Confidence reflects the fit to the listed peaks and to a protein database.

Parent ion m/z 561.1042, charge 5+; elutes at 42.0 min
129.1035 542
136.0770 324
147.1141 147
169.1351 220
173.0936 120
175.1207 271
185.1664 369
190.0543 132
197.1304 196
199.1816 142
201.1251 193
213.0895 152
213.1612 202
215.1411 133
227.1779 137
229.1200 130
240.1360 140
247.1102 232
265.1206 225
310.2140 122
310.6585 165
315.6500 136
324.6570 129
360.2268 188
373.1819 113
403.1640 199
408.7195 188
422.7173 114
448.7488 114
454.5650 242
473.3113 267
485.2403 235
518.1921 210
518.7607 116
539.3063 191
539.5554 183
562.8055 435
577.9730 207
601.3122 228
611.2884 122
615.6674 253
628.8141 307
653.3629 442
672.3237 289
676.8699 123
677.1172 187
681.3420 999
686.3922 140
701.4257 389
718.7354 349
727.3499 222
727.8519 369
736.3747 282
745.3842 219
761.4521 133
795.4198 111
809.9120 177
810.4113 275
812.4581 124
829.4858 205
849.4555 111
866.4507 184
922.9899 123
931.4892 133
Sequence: PDGSKYPVLLLEKPLDREHQSSHR
Posterior probability: 99%
Chemical formula: C123H197N37O38
Precursor mass error: +8.1 ppm
Share of listed intensity explained: 51%
Protein: Protocadherin gamma-B1 (PCDHGB1, Q9Y5G3)
Location: 183-206
Protein's organism: Homo sapiens
Order taken from the database: P1-D2, G3-K5, P14-D16, R17-H23
Explained peaks: 175.1207 y1, 518.7607 y8(2+), 681.3420 y11(2+), 454.5650 y11(3+), 745.3842 y12(2+), 809.9120 y13(2+), 866.4507 y14(2+), 577.9730 y14(3+), 922.9899 y15(2+), 615.6674 y15(3+), 653.3629 y16(3+), 686.3922 y17(3+), 718.7354 y18(3+), 213.0895 b2, 485.2403 b5, 324.6570 b6(2+), 373.1819 b7(2+), 422.7173 b8(2+), 315.6500 b6-18(2+), 727.3499 b7-18, 169.1351 internal PV-28, 185.1664 internal VL-28, 197.1304 internal PV, 199.1816 internal LL-28, 201.1251 internal LD-28, 213.1612 internal VL, 227.1779 internal LL, 229.1200 internal LD, 310.2140 internal PVL, 136.0770 imm(Y), 810.4113 y13(2+) iso1

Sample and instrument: Origin (species): Homo sapiens. The method of fragmentation was HCD.